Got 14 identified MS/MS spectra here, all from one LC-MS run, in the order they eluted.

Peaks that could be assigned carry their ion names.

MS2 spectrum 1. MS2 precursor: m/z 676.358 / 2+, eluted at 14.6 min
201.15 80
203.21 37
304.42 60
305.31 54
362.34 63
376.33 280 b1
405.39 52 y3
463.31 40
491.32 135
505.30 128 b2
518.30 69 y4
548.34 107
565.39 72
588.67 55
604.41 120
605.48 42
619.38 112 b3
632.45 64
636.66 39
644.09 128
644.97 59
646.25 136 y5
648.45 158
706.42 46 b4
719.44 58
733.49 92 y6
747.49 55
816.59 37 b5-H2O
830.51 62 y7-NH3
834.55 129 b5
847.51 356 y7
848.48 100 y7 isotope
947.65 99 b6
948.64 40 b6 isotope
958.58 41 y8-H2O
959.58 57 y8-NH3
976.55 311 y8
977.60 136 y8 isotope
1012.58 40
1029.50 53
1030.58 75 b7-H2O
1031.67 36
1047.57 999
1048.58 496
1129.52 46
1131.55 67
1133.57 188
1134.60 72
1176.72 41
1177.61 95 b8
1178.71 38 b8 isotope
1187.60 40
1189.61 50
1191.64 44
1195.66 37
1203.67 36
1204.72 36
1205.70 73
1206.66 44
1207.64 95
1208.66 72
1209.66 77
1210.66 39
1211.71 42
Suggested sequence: [iTRAQ8plex]-AENSQLTER (99%)
Modified residues: an iTRAQ 8-plex tag on the N-terminus
Theoretical neutral mass: 1350.7046 Da
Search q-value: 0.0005
Protein match: Ribosome-binding protein 1 (Rrbp1, F1M853)
Precursor neutral mass: 1350.701 Da

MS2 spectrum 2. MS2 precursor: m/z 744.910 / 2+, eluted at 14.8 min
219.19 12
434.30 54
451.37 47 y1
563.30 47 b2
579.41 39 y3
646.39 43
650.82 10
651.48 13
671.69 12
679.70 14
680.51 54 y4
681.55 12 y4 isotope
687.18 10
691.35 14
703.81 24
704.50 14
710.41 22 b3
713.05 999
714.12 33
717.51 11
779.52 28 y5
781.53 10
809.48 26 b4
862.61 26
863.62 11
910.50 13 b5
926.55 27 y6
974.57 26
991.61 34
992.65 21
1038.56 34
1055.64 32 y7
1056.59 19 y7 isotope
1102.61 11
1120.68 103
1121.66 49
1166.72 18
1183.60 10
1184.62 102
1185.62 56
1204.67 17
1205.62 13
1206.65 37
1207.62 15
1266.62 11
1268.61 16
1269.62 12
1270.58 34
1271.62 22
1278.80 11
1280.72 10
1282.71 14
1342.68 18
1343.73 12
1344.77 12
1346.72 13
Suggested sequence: [iTRAQ8plex]-EEM[Oxidation]VTGAK[iTRAQ8plex] (90%)
Modified residues: an iTRAQ 8-plex tag on the N-terminus, oxidation on M3 and an iTRAQ 8-plex tag on K8
Theoretical neutral mass: 1487.8115 Da
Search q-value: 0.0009
Protein match: E3 ubiquitin-protein ligase synoviolin (Syvn1, A6HZC0)
Precursor neutral mass: 1487.805 Da

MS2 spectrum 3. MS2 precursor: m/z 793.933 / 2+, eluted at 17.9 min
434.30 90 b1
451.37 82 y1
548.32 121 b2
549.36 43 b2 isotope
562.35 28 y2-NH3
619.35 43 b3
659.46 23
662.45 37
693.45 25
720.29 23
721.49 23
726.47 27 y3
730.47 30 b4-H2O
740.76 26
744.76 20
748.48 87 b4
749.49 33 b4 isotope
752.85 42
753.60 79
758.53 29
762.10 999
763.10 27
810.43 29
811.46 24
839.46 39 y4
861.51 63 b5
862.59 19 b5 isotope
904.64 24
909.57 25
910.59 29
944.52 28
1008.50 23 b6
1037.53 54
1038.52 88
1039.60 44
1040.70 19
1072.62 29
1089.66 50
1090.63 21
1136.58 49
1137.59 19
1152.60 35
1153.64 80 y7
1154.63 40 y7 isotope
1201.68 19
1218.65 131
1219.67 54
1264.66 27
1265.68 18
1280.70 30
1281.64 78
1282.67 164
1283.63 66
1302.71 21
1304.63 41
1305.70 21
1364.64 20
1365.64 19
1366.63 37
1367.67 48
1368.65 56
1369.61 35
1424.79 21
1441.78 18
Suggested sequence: [iTRAQ8plex]-ENAELM[Oxidation]QK[iTRAQ8plex] (99%)
Modified residues: an iTRAQ 8-plex tag on the N-terminus, oxidation on M6 and an iTRAQ 8-plex tag on K8
Theoretical neutral mass: 1585.8595 Da
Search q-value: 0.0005
Precursor neutral mass: 1585.851 Da

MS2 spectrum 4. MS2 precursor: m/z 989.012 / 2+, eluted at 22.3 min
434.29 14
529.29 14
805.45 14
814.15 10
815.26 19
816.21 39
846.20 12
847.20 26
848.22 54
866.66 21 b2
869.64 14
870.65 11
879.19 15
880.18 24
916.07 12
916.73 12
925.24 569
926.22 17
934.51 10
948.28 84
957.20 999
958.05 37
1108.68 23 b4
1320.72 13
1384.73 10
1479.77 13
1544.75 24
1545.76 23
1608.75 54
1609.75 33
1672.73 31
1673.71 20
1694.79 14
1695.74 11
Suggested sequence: [iTRAQ8plex]-EK[iTRAQ8plex]LEM[Oxidation]EM[Oxidation]EAAR (90%)
Modified residues: an iTRAQ 8-plex tag on the N-terminus, an iTRAQ 8-plex tag on K2, oxidation on M5 and oxidation on M7
Theoretical neutral mass: 1976.0168 Da
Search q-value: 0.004
Precursor neutral mass: 1976.009 Da

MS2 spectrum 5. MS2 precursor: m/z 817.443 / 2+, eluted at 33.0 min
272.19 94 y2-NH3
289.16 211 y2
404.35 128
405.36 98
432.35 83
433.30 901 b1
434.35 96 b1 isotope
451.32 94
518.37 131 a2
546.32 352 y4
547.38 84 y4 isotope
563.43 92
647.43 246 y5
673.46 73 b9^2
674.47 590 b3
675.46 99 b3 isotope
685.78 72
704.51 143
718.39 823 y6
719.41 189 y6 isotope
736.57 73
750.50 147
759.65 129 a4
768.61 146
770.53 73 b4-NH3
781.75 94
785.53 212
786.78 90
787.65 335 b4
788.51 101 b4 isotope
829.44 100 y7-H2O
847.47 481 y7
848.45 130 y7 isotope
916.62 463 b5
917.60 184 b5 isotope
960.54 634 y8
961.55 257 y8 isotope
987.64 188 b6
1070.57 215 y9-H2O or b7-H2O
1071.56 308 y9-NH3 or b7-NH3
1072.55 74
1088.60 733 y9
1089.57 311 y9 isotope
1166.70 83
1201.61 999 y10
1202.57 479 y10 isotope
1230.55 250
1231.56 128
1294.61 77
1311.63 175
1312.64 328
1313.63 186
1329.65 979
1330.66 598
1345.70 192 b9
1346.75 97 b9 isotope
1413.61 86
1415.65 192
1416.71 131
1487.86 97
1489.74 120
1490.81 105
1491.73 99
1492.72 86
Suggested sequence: [iTRAQ8plex]-QLQLEATQENR (99%)
Modified residues: an iTRAQ 8-plex tag on the N-terminus
Theoretical neutral mass: 1632.8738 Da
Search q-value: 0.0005
Protein match: Rho guanine nucleotide exchange factor 5 (Arhgef5, E9PT59)
Precursor neutral mass: 1632.871 Da

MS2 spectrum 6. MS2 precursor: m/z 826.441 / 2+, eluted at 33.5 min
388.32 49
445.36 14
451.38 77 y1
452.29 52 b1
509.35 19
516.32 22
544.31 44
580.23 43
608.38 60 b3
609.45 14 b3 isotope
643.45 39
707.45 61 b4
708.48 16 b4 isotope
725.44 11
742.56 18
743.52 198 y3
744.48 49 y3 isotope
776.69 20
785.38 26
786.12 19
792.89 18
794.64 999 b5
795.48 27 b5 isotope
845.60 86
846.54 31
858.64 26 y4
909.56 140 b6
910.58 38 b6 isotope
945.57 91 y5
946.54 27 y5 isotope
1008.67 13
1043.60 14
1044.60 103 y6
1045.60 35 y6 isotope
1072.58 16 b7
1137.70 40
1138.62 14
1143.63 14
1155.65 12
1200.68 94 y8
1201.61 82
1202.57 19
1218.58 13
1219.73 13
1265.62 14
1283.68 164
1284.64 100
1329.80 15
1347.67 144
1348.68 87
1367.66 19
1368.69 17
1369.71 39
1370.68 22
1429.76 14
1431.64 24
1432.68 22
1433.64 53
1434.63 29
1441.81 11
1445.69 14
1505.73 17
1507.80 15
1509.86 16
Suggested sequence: [iTRAQ8plex]-M[Oxidation]GVVSDYEK[iTRAQ8plex] (99%)
Modified residues: an iTRAQ 8-plex tag on the N-terminus, oxidation on M1 and an iTRAQ 8-plex tag on K9
Theoretical neutral mass: 1650.8748 Da
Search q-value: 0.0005
Protein match: Ubiquitin-like modifier-activating enzyme 5 (Uba5, Q5M7A4)
Precursor neutral mass: 1650.867 Da

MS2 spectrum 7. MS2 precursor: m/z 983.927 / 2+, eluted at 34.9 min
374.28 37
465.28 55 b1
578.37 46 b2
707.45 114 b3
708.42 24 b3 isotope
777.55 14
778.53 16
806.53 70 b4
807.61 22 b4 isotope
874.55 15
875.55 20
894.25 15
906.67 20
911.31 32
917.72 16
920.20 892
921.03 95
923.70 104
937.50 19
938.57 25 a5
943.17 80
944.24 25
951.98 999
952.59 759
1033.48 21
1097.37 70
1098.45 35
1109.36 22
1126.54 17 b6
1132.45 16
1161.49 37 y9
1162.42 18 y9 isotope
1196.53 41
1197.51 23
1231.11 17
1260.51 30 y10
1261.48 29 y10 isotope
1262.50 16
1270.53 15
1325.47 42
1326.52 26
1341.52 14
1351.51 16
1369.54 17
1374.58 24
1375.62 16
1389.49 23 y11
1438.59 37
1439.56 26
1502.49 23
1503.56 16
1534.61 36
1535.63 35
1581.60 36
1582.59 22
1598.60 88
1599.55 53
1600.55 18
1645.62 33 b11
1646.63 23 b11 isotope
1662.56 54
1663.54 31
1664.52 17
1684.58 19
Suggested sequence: [iTRAQ8plex]-C[Carbamidomethyl]IEVC[Carbamidomethyl]C[Carbamidomethyl]GSVM[Oxidation]EM[Oxidation]R (90%)
Modified residues: an iTRAQ 8-plex tag on the N-terminus, carbamidomethylation on C1, carbamidomethylation on C5, carbamidomethylation on C6, oxidation on M10 and oxidation on M12
Theoretical neutral mass: 1965.8394 Da
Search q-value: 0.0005
Precursor neutral mass: 1965.839 Da

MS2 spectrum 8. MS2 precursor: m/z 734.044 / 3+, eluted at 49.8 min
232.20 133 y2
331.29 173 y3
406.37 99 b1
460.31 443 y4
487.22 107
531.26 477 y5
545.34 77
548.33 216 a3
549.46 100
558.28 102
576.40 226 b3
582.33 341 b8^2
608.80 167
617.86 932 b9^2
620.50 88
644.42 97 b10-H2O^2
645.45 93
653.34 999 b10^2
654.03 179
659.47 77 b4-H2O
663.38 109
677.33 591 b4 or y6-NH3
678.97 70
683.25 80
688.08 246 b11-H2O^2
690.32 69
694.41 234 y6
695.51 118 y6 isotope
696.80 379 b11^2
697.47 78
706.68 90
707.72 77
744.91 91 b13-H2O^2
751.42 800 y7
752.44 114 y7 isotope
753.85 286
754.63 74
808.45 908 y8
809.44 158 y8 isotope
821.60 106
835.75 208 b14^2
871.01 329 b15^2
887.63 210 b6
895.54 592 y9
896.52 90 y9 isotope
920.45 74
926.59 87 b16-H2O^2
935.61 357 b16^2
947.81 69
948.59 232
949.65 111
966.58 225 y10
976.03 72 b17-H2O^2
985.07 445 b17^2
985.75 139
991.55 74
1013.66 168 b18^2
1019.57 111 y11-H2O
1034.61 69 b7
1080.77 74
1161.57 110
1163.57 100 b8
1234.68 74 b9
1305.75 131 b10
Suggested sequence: [iTRAQ8plex]-TGLTPLM[Oxidation]EAASGGYAEVGR (99%)
Modified residues: an iTRAQ 8-plex tag on the N-terminus and oxidation on M7
Theoretical neutral mass: 2199.1148 Da
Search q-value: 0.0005
Precursor neutral mass: 2199.110 Da

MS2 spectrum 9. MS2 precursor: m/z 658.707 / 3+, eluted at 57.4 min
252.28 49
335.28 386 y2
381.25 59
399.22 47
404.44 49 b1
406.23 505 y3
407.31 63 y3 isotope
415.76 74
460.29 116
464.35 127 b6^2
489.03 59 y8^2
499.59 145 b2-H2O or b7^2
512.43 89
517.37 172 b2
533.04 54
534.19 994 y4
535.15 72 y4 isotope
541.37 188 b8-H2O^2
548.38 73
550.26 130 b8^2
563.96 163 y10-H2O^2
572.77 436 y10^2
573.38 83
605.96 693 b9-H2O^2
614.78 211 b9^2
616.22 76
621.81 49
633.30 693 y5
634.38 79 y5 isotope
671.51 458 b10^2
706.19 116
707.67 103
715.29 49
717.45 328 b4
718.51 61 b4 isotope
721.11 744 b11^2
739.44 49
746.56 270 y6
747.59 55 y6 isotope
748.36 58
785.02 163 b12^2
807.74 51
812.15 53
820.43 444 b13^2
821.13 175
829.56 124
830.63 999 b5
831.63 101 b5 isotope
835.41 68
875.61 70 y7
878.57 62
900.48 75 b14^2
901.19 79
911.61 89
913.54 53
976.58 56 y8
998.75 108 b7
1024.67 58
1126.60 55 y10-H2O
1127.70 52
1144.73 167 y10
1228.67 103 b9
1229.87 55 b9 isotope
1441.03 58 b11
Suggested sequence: [iTRAQ8plex]-VLAELPATELVQAC[Carbamidomethyl]R (99%)
Modified residues: an iTRAQ 8-plex tag on the N-terminus and carbamidomethylation on C14
Theoretical neutral mass: 1973.0923 Da
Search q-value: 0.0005
Protein match: F-box protein 2 (Fbxo2, A0A8I6A9Y7)
Precursor neutral mass: 1973.099 Da

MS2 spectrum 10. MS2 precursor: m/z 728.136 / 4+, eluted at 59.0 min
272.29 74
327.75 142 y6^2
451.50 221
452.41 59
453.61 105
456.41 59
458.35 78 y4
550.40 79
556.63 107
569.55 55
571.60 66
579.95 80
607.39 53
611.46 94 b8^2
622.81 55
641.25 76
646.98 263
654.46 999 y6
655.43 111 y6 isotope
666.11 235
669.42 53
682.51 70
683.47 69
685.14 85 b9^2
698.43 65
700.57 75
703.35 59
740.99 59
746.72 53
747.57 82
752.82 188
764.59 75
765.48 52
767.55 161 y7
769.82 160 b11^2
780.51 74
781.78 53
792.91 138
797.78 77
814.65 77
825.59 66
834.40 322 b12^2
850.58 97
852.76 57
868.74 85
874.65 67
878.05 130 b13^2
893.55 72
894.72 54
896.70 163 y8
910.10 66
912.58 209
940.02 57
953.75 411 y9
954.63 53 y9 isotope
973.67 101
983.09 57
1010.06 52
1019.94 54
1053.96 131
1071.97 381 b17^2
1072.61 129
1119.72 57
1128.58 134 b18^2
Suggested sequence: [iTRAQ8plex]-TFSHELSDFGLESTTGEIPVVAIR (99%)
Modified residues: an iTRAQ 8-plex tag on the N-terminus
Theoretical neutral mass: 2908.5125 Da
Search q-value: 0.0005
Protein match: Protein disulfide-isomerase A3 (Pdia3, P11598)
Precursor neutral mass: 2908.515 Da

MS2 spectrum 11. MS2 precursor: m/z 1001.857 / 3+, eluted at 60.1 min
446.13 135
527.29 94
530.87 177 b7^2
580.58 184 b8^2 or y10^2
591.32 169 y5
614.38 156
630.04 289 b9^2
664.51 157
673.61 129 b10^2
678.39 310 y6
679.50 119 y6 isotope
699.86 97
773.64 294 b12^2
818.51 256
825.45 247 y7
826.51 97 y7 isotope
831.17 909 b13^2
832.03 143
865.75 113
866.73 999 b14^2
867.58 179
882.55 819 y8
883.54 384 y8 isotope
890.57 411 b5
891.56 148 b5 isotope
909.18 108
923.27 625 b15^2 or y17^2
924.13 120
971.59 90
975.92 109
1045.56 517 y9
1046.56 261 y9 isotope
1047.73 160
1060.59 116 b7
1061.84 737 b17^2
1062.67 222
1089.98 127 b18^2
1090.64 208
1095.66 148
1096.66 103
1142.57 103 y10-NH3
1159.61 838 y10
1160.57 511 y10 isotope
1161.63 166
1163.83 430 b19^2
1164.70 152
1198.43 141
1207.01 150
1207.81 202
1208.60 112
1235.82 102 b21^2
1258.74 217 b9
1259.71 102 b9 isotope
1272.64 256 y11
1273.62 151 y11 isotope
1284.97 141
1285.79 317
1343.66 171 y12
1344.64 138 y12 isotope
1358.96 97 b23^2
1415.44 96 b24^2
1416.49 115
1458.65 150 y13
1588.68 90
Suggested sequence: [iTRAQ8plex]-NRTVDIGVVSAEDALNYGFSGVM[Oxidation]LR (99%)
Modified residues: an iTRAQ 8-plex tag on the N-terminus and oxidation on M23
Theoretical neutral mass: 3002.5438 Da
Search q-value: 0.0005
Protein match: NADH dehydrogenase [ubiquinone] iron-sulfur protein 2, mitochondrial (Ndufs2, Q641Y2)
Precursor neutral mass: 3002.549 Da

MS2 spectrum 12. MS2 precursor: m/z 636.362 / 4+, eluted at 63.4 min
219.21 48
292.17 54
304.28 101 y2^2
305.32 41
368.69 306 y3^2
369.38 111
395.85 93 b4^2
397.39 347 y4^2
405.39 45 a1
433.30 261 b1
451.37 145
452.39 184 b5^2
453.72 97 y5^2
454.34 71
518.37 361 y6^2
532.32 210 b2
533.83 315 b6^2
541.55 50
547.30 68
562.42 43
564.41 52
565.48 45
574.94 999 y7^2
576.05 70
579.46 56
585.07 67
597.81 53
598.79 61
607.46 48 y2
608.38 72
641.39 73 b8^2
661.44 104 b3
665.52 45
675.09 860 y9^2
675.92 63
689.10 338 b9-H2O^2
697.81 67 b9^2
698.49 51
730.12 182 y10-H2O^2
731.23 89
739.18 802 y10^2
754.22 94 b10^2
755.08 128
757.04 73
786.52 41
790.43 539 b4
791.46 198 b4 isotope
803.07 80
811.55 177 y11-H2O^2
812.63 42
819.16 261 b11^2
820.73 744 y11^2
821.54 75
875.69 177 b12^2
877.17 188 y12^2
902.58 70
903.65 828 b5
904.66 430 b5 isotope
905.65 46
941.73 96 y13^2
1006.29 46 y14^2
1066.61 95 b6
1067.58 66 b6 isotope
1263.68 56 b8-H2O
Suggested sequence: [iTRAQ8plex]-QVEELYQSLLELGEK[iTRAQ8plex]R (99%)
Modified residues: an iTRAQ 8-plex tag on the N-terminus and an iTRAQ 8-plex tag on K15
Theoretical neutral mass: 2541.4264 Da
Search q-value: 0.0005
Precursor neutral mass: 2541.419 Da

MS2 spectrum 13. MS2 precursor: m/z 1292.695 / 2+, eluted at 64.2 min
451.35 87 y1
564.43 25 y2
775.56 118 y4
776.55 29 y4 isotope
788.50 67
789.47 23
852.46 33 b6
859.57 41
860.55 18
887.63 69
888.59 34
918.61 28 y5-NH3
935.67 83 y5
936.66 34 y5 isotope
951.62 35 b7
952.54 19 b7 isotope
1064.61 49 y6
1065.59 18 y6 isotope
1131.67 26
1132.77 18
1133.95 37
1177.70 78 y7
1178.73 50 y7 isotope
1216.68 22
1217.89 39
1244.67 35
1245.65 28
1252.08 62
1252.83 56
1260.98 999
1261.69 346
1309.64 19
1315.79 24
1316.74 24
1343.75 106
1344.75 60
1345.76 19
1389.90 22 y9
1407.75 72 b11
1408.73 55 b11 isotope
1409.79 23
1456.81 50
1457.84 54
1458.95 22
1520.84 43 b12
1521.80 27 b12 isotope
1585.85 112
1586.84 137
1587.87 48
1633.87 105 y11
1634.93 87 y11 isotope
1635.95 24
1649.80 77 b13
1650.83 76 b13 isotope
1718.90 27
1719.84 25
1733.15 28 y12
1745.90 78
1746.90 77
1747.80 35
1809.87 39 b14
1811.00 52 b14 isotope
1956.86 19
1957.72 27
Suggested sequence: [Acetyl]-M[Oxidation]ETLYRVPFLVLEC[Carbamidomethyl]PNLK[iTRAQ8plex] (99%)
Modified residues: acetylation on the N-terminus, oxidation on M1, carbamidomethylation on C14 and an iTRAQ 8-plex tag on K18
Theoretical neutral mass: 2583.3748 Da
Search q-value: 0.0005
Protein match: Oligosaccharyltransferase complex subunit OSTC (Ostc, B0K025)
Precursor neutral mass: 2583.375 Da

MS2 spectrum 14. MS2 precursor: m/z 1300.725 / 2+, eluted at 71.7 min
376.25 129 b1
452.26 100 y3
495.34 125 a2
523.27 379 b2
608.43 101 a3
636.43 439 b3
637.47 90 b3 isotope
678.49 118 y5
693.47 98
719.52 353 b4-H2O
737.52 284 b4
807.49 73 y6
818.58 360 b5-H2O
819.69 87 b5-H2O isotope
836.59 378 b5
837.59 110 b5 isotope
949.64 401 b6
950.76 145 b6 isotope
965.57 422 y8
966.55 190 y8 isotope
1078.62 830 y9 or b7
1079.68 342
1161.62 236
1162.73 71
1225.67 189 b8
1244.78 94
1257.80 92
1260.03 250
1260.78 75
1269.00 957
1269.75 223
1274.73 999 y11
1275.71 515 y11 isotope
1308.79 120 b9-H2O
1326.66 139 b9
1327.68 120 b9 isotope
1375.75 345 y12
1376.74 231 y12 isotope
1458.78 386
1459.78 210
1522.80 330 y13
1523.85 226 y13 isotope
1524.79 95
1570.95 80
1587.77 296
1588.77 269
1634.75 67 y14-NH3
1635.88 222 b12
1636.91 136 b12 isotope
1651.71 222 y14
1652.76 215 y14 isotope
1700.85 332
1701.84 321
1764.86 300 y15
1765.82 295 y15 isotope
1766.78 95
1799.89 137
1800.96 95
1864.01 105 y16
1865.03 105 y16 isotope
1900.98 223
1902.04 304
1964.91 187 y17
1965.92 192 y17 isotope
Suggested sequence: [iTRAQ8plex]-AFITVLEM[Oxidation]TPVLGTEIINYR (90%)
Modified residues: an iTRAQ 8-plex tag on the N-terminus and oxidation on M8
Theoretical neutral mass: 2599.4238 Da
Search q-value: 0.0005
Protein match: Gephyrin (Gphn, Q03555)
Precursor neutral mass: 2599.435 Da

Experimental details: Source species: Rattus rattus. Experimental condition: material: INS-1E insulinoma cells; strain: INS-1E. Digest: trypsin. For these measurements the instrument was LTQ Orbitrap Velos and fragmentation was done by CID. Expect fragment mass errors of up to 0.5 m/z.